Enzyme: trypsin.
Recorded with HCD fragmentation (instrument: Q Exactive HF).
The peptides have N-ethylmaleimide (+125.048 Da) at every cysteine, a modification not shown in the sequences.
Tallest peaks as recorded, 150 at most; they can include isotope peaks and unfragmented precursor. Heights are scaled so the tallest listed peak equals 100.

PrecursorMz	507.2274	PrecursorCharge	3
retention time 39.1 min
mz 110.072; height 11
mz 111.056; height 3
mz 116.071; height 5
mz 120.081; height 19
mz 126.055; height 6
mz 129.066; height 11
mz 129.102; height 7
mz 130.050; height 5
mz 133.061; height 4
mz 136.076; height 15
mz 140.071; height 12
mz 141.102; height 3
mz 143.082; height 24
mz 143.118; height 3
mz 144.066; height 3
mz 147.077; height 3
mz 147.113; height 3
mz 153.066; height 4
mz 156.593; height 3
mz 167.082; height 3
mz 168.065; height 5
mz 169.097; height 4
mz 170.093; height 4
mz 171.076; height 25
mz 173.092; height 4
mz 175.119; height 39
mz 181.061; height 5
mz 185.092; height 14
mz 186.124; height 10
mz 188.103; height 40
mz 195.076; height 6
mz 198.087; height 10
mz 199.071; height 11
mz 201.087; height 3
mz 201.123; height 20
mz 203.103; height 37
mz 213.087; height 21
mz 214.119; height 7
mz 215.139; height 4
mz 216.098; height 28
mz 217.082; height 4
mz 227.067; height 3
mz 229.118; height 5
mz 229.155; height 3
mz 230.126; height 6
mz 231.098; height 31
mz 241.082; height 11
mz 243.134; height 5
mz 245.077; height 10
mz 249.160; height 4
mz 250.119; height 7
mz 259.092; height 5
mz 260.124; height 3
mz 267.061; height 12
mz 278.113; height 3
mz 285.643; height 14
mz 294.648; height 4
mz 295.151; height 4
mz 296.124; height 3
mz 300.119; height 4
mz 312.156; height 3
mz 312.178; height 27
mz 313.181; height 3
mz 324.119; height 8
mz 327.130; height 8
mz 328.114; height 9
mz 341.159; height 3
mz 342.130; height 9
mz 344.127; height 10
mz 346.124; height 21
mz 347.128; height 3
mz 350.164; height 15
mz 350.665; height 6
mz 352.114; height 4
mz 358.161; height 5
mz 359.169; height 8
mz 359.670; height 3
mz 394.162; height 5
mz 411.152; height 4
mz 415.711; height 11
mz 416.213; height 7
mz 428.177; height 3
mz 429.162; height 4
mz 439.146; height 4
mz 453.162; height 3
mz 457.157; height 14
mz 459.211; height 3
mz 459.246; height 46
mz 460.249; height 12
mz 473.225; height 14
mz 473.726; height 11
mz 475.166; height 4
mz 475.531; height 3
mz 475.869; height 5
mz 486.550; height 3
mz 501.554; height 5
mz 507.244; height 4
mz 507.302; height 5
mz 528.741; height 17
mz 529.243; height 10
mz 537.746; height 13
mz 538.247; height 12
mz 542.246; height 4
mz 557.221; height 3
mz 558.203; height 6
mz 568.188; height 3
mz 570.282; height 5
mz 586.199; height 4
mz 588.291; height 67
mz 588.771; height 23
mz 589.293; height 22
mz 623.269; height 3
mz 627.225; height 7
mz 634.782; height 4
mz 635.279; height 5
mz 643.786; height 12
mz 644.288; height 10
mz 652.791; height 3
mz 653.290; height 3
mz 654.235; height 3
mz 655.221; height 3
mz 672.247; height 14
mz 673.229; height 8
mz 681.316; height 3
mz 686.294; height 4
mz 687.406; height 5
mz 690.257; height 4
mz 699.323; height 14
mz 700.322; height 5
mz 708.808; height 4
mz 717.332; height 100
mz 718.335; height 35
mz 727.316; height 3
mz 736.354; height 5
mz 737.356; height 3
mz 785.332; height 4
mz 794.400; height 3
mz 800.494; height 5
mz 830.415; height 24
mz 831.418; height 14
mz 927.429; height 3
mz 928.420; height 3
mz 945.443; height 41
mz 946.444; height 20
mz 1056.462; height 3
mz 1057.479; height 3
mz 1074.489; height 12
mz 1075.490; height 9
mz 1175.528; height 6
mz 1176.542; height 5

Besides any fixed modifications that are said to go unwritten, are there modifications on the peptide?
No, none.

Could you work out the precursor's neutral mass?
From (m/z − 1.00728) × 3 we get 1518.660 Da.

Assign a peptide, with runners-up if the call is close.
{"NTETEDIEEFHR": "near certain, 99%"}

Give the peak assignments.
immonium H at 110.07, immonium F at 120.08, y2++ at 156.59, y1+ at 175.12, a2+ at 188.10, b2-H2O+ at 198.09, b2-NH3+ at 199.07, internal DI-CO at 201.12, internal TE-CO at 203.10, internal TE-H2O at 213.09, internal IE-CO at 215.14, b2+ at 216.10, internal ED-CO at 217.08, internal ED-H2O at 227.07, internal DI at 229.12, y3++ at 230.13, internal TE at 231.10, internal EE-H2O at 241.08, internal IE at 243.13, internal ED at 245.08, internal EE at 259.09, y4-H2O++ at 285.64, y4++ at 294.65, y2+ at 312.18, y2+ isotope at 313.18, b3-H2O+ at 327.13, b3-NH3+ at 328.11, internal TED at 346.12, internal TED isotope at 347.13, y5-H2O++ at 350.16, y5-H2O++ isotope at 350.67, internal EDI at 358.16, y5++ at 359.17, y5++ isotope at 359.67, y6++ at 415.71, y6++ isotope at 416.21, b4-H2O+ at 428.18, b4-NH3+ at 429.16, internal TEDI at 459.21, y3+ at 459.25, y3+ isotope at 460.25, y7++ at 473.23, y7++ isotope at 473.73, internal ETED at 475.17, parent-NH3+++ at 501.55, y8-H2O++ at 528.74, y8-H2O++ isotope at 529.24, y8++ at 537.75, y8++ isotope at 538.25, b5-H2O+ at 557.22, b5-NH3+ at 558.20, y4-H2O+ at 570.28, y4+ at 588.29, y4+ isotope at 589.29, y10-H2O++ at 643.79, y10-H2O++ isotope at 644.29, y10++ at 652.79, y10++ isotope at 653.29, b6-H2O+ at 672.25, b6-NH3+ at 673.23, b6+ at 690.26, y5-H2O+ at 699.32, y5-H2O+ isotope at 700.32, y5+ at 717.33, y5+ isotope at 718.34, b7-H2O+ at 785.33, y6+ at 830.42, y6+ isotope at 831.42, y7-H2O+ at 927.43, y7-NH3+ at 928.42, y7+ at 945.44, y7+ isotope at 946.44, y8+ at 1074.49, y8+ isotope at 1075.49, y9+ at 1175.53, y9+ isotope at 1176.54